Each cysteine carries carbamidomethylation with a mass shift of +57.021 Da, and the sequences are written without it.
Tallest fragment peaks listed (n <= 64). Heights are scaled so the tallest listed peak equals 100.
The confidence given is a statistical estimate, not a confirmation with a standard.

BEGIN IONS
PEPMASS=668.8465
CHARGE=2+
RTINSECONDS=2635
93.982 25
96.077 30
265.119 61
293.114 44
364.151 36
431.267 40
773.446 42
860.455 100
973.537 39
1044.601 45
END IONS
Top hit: EYALSQVDKQR (prob. 90%)
Calculated monoisotopic mass: 1335.6783 Da; Matched intensity: 69%; Backbone bonds with an ion: 4 of 10; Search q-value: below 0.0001; Neutral mass: 1335.678 Da
Interpreted peaks:
a2 265.119
b2 293.114
b3 364.151
y3 431.267
y7 860.455
y8 973.537

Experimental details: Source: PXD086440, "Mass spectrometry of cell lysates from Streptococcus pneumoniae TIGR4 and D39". The study's record names Streptococcus pneumoniae TIGR4 and Streptococcus pneumoniae D39. Conditions of this sample: strain: D39; genotype: wild type; material: cell lysate; extract: size-exclusion fractions 4-5, >10 kDa, SDS-PAGE band. Digested with trypsin. The data come from Q Exactive HF.